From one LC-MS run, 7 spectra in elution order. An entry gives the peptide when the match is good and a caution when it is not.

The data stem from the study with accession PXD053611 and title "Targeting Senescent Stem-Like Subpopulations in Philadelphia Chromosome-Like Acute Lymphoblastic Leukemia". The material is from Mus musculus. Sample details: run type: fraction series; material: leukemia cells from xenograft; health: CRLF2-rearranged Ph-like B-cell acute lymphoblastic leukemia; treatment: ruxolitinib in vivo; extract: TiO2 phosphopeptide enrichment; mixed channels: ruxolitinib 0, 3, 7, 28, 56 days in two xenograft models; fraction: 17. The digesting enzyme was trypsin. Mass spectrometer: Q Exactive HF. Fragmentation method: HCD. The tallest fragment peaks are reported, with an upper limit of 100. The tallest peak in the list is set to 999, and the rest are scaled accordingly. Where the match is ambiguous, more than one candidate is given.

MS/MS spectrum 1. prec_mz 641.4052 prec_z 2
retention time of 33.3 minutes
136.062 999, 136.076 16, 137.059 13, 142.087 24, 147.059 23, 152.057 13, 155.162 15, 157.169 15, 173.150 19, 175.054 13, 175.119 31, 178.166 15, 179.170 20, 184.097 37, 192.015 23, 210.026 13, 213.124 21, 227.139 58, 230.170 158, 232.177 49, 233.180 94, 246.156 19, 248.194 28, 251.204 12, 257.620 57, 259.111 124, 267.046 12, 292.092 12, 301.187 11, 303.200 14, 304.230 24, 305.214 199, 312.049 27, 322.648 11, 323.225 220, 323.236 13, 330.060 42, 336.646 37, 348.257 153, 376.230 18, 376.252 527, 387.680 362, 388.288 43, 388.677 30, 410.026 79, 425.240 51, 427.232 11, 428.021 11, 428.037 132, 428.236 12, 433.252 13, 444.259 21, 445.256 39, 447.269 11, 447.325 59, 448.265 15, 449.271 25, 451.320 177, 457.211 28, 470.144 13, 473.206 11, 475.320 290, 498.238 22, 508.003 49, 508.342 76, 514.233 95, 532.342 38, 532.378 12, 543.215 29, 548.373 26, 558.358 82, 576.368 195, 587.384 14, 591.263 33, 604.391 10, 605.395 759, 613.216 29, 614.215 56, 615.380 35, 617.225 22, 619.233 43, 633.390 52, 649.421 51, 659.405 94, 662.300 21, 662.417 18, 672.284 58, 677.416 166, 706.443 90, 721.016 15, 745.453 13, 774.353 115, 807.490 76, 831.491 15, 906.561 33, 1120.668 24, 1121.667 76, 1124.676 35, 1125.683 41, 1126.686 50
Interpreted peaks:
* 451.320 = y1 +K[+304.2071]
* 548.373 = y2 +P
* 605.395 = y3 +G
* 706.443 = y4 +T
* 576.368 = b3 +[+304.2071]-LTG
* 677.416 = b4 +T
* 831.491 = b6 +GP
* 587.384 = y3-H2O
* 745.453 = y5-H2O
* 558.358 = b3-H2O
* 659.405 = b4-H2O
* 649.421 = a4
* 305.214 = whole tag
Peptide call: [+304.2071]-LTGTGPK[+304.2071], probability 0.25
Observed mass: 1280.796 Da

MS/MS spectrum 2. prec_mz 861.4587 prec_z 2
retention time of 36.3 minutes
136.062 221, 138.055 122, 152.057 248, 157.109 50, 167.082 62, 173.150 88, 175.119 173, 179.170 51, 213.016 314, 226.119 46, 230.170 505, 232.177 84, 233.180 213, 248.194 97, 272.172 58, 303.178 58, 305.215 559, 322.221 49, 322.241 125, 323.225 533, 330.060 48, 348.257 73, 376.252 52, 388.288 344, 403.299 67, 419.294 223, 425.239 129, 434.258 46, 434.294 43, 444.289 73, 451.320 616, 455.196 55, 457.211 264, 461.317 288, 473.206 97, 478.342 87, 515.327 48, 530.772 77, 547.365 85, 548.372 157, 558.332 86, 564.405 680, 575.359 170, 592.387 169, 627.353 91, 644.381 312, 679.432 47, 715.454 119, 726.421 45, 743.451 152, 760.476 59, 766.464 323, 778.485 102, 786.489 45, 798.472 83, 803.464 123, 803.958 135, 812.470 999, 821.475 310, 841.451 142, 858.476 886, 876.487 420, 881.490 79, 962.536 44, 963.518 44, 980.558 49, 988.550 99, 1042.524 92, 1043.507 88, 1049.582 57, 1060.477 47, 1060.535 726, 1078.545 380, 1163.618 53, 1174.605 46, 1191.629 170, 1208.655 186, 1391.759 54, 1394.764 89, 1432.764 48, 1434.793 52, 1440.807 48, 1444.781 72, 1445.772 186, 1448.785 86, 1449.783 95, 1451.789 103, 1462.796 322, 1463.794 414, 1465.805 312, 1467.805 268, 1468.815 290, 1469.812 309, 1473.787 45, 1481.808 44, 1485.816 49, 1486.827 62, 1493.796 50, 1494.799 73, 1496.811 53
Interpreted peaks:
* 451.320 = y1 +K[+304.2071]
* 564.405 = y2 +L
* 679.432 = y3 +D
* 766.464 = y4 +S
* 881.490 = y5 +D
* 980.558 = y6 +V
* 461.317 = b1 +[+304.2071]-R
* 575.359 = b2 +N
* 434.294 = y1-NH3
* 1049.582 = y7-H3PO4
* 1163.618 = y8-H3PO4
* 558.332 = b2-NH3
* 644.381 = b3-H3PO4
* 743.451 = b4-H3PO4
* 858.476 = b5-H3PO4
* 1060.535 = b7-H3PO4
* 530.772 = b7-H3PO4(2+)
* 547.365 = a2
* 812.470 = parent-H3PO4(2+)
* 305.215 = whole tag
Peptide call: [+304.2071]-RNS[+79.9663]VDSDLK[+304.2071], probability 0.99
Observed mass: 1720.903 Da

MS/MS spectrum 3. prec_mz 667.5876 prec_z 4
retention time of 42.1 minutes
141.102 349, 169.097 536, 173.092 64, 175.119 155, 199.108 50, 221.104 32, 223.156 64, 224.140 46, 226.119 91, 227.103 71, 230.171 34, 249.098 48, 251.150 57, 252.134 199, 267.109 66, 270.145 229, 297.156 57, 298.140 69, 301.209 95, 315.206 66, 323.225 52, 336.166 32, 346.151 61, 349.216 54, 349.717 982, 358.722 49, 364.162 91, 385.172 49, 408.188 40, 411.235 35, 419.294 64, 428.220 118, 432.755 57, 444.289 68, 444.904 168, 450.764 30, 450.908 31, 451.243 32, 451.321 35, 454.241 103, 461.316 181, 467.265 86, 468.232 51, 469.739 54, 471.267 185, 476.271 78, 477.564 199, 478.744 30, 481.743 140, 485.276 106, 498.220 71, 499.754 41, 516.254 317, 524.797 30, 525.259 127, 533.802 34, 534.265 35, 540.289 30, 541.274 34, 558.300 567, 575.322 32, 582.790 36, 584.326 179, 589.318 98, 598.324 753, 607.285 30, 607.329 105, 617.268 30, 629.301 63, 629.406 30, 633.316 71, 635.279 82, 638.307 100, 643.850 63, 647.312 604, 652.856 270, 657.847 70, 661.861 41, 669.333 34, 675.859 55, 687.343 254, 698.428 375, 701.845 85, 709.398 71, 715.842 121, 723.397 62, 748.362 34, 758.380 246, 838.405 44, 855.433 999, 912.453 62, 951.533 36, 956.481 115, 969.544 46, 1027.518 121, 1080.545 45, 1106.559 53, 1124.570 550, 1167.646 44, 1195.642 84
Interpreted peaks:
* 175.119 = y1 +R
* 471.267 = y4 +PAQ
* 558.300 = y5 +S
* 687.343 = y6 +E
* 758.380 = y7 +A
* 855.433 = y8 +P
* 428.220 = y8(2+)
* 956.481 = y9 +T
* 478.744 = y9(2+)
* 1027.518 = y10 +A
* 1124.570 = y11 +P
* 461.316 = b1 +[+304.2071]-R
* 629.406 = b3 +PA
* 315.206 = b3(2+)
* 534.265 = b7(2+)
* 582.790 = b8(2+) +P
* 647.312 = b9(2+) +E
* 715.842 = b10(2+) +H
* 477.564 = b10(3+)
* 454.241 = y4-NH3
* 540.289 = y5-H2O
* 541.274 = y5-NH3
* 669.333 = y6-H2O
* 838.405 = y8-NH3
* 469.739 = y9-H2O(2+)
* 1106.559 = y11-H2O
* 698.428 = b4-H3PO4
* 349.717 = b4-H3PO4(2+)
* 481.743 = b6-H2O(2+)
* 969.544 = b7-H3PO4
* 485.276 = b7-H3PO4(2+)
* 525.259 = b7-H2O(2+)
* 533.802 = b8-H3PO4(2+)
* 1195.642 = b9-H3PO4
* 598.324 = b9-H3PO4(2+)
* 638.307 = b9-H2O(2+)
* 723.397 = b11-H3PO4(2+)
* 141.102 = internal PA-CO
* 169.097 = internal PA
* 173.092 = internal AT
* 199.108 = internal TP
* 223.156 = internal HL-CO
* 227.103 = internal PE
* 249.098 = internal EH-H2O
* 251.150 = internal HL
* 252.134 = internal PAT-H2O
* 267.109 = internal EH
* 270.145 = internal PAT
* 297.156 = internal PAQ
* 298.140 = internal PAE
* 346.151 = internal PEH-H2O
* 364.162 = internal PEH
* 385.172 = internal PAES
* 498.220 = internal PSSPE
* 635.279 = internal PSSPEH
Peptide call: [+304.2071]-RPAS[+79.9663]PSSPEHLPATPAESPAQR, probability 0.90; else [+304.2071]-RPASPSS[+79.9663]PEHLPATPAESPAQR, probability 0.05
Observed mass: 2666.321 Da

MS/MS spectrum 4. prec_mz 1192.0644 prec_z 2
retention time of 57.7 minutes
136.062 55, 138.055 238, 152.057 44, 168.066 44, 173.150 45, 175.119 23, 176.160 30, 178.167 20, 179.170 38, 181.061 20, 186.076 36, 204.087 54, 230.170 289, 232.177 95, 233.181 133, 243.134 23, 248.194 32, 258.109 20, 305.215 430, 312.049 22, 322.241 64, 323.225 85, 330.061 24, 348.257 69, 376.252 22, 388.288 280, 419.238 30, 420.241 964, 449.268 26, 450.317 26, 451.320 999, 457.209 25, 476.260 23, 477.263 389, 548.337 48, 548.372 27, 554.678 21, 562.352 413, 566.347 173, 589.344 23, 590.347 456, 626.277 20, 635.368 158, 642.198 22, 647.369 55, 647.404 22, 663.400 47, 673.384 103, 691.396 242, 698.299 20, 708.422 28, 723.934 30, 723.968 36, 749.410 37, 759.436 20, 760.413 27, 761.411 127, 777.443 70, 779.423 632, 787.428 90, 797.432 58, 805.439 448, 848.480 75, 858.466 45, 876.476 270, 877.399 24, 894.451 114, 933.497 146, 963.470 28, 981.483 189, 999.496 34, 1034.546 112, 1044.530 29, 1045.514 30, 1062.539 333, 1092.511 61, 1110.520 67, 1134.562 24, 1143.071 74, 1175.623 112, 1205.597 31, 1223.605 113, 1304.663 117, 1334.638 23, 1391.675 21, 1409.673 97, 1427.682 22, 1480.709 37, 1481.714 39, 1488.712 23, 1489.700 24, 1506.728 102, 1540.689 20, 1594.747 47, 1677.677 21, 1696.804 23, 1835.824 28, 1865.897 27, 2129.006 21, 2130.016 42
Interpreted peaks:
* 451.320 = y1 +K[+304.2071]
* 566.347 = y2 +D
* 877.399 = y5 +SGS[+79.9663]
* 420.241 = b1 +[+304.2071]-D
* 477.263 = b2 +G
* 590.347 = b3 +L
* 691.396 = b4 +T
* 805.439 = b5 +N
* 876.476 = b6 +A
* 933.497 = b7 +G
* 1062.539 = b8 +E
* 1175.623 = b9 +L
* 1304.663 = b10 +E
* 1506.728 = b12 +SD
* 548.337 = y2-H2O
* 635.368 = y3-H3PO4
* 779.423 = y5-H3PO4
* 894.451 = y6-H3PO4
* 981.483 = y7-H3PO4
* 1110.520 = y8-H3PO4
* 1223.605 = y9-H3PO4
* 1409.673 = y11-H3PO4
* 1480.709 = y12-H3PO4
* 1594.747 = y13-H3PO4
* 1865.897 = y16-H3PO4
* 673.384 = b4-H2O
* 787.428 = b5-H2O
* 858.466 = b6-H2O
* 1044.530 = b8-H2O
* 1045.514 = b8-NH3
* 1488.712 = b12-H2O
* 1489.700 = b12-NH3
* 449.268 = a2
* 562.352 = a3
* 663.400 = a4
* 777.443 = a5
* 848.480 = a6
* 1034.546 = a8
* 1143.071 = parent-H3PO4(2+)
* 243.134 = internal EL
* 258.109 = internal AGE
* 305.215 = whole tag
* 1481.714 = y12-H3PO4 iso1
Peptide call: [+304.2071]-DGLTNAGELESDSGS[+79.9663]DK[+304.2071], probability 0.95
Observed mass: 2382.114 Da

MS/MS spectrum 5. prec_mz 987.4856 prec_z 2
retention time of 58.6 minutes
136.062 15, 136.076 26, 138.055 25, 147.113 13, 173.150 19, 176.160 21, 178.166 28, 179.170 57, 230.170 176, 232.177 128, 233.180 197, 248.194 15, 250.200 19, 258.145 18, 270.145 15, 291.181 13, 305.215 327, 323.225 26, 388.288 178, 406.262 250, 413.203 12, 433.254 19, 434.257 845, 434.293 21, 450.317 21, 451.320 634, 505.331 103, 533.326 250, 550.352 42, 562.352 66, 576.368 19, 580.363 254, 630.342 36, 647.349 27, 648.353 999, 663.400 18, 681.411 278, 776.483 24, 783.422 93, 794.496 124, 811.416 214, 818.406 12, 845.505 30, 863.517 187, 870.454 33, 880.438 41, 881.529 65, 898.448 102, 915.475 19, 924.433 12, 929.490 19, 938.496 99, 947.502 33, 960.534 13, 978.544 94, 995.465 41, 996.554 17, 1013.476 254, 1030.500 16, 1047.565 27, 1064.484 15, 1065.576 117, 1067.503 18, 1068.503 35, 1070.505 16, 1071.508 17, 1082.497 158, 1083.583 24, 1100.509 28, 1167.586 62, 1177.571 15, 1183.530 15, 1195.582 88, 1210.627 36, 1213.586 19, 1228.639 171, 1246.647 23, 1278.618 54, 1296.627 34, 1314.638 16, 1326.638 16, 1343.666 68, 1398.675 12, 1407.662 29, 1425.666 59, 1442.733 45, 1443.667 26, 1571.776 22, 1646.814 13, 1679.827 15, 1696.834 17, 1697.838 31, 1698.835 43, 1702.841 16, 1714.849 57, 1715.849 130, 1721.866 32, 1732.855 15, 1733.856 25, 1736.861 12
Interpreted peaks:
* 451.320 = y1 +K[+304.2071]
* 580.363 = y2 +E
* 681.411 = y3 +T
* 794.496 = y4 +L
* 434.257 = b1 +[+304.2071]-E
* 533.326 = b2 +V
* 648.353 = b3 +D
* 811.416 = b4 +Y
* 898.448 = b5 +S
* 1013.476 = b6 +D
* 434.293 = y1-NH3
* 562.352 = y2-H2O
* 663.400 = y3-H2O
* 776.483 = y4-H2O
* 863.517 = y5-H3PO4
* 978.544 = y6-H3PO4
* 1065.576 = y7-H3PO4
* 1228.639 = y8-H3PO4
* 1343.666 = y9-H3PO4
* 1442.733 = y10-H3PO4
* 630.342 = b3-H2O
* 880.438 = b5-H2O
* 995.465 = b6-H2O
* 1082.497 = b7-H3PO4
* 1195.582 = b8-H3PO4
* 1296.627 = b9-H3PO4
* 1425.666 = b10-H3PO4
* 406.262 = a1
* 505.331 = a2
* 783.422 = a4
* 870.454 = a5
* 938.496 = parent-H3PO4(2+)
* 136.076 = imm(Y)
* 305.215 = whole tag
Peptide call: [+304.2071]-EVDYSDS[+79.9663]LTEK[+304.2071], probability 0.95
Observed mass: 1972.957 Da

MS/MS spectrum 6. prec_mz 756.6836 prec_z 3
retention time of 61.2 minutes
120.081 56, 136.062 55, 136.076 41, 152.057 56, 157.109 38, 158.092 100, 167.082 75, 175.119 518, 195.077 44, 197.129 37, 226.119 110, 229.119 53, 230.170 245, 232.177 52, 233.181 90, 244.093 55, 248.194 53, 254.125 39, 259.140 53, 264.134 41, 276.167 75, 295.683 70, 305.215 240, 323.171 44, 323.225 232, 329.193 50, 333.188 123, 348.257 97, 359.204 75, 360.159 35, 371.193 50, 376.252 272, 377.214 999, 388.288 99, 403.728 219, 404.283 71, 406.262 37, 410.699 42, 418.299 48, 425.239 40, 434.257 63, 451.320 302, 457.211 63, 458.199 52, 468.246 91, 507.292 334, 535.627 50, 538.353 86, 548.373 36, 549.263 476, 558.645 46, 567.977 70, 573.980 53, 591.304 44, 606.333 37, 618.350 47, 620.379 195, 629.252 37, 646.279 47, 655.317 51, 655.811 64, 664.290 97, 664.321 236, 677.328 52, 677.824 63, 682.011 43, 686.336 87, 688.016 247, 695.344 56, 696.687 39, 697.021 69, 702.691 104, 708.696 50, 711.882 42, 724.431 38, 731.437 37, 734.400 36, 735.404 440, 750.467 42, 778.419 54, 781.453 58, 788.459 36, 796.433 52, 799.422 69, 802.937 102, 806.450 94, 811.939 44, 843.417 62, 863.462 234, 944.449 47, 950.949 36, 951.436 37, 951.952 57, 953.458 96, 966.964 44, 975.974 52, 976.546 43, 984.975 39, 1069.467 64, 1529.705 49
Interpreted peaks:
* 175.119 = y1 +R
* 276.167 = y2 +T
* 377.214 = y3 +T
* 549.263 = y5 +GD
* 664.290 = y6 +D
* 410.699 = y7(2+) +R
* 376.252 = b1 +[+304.2071]-A
* 507.292 = b2 +M
* 620.379 = b3 +L
* 735.404 = b4 +D
* 863.462 = b5 +Q
* 976.546 = b6 +L
* 157.109 = y1-H2O
* 158.092 = y1-NH3
* 259.140 = y2-NH3
* 359.204 = y3-H2O
* 646.279 = y6-H2O
* 348.257 = a1
* 229.119 = internal LD
* 244.093 = internal DQ
* 360.159 = internal MLD
* 305.215 = whole tag
Peptide call: [+304.2071]-AMLDQLM[+15.9949]GTS[+79.9663]RDGDTTR, probability 0.70; else [+304.2071]-AMLDQLM[+15.9949]GT[+79.9663]SRDGDTTR, probability 0.25
Observed mass: 2267.029 Da

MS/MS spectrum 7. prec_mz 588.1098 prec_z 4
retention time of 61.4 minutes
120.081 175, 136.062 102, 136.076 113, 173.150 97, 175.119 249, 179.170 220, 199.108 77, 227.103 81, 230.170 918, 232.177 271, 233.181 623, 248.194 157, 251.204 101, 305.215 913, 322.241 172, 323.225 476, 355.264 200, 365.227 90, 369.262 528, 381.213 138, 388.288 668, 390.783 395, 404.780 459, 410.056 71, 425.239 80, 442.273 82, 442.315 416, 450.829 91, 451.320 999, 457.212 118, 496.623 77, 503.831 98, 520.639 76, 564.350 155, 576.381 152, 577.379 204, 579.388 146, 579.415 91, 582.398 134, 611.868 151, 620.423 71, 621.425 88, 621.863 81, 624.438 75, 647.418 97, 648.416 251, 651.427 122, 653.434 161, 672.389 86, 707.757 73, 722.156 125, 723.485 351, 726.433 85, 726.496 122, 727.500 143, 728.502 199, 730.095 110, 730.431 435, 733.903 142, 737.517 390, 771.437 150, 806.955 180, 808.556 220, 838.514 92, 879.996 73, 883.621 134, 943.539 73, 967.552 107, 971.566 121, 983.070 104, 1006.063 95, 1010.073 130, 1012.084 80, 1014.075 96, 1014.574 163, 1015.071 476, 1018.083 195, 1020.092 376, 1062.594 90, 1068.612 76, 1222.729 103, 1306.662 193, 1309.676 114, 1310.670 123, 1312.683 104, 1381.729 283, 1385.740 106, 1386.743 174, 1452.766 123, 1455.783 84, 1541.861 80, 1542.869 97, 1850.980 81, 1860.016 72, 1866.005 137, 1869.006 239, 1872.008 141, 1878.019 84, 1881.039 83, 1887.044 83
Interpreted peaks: none
Peptide call: no confident match
Observed mass: 2348.410 Da